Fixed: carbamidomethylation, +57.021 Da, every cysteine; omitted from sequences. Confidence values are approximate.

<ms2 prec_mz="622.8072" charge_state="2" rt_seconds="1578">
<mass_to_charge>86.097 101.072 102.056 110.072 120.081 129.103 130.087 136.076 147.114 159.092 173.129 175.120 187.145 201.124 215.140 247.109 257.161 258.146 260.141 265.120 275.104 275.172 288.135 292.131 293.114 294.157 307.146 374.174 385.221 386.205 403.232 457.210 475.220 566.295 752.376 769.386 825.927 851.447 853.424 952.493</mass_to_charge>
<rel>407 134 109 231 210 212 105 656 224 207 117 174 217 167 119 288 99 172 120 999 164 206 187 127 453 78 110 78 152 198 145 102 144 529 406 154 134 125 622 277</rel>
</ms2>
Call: EYVTWYQQK (0.99)
Precursor error: +10.0 ppm; Explained intensity: 75%; Cleavages seen: 7 of 8; Order not fixed by the main ion series: E1-Y2
Ions assigned: immonium Q (101.072); a1 (102.056); y1-H2O (129.103); y1-NH3 (130.087); immonium Y (136.076); y1 (147.114); immonium W (159.092); internal VT-CO (173.129); internal VT (201.124); y2-H2O (257.161); y2-NH3 (258.146); internal TW-CO (260.141); a2 (265.120); b2-H2O (275.104); y2 (275.172); internal TW (288.135); internal YQ (292.131); b2 (293.114); b3-H2O (374.174); y3-H2O (385.221); y3-NH3 (386.205); y3 (403.232); b4-H2O (475.220); y4 (566.295); y5 (752.376); y6 (853.424); y7 (952.493)

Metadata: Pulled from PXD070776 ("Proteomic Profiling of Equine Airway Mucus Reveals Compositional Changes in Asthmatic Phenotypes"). The biological source of the sample is Equus caballus. Sample conditions: material: airway mucus from bronchoalveolar lavage fluid; extract: Alcian Blue precipitated mucus pellet, FASP tryptic digest. Enzyme: trypsin. Acquisition details: instrument Q Exactive HF, fragmentation HCD.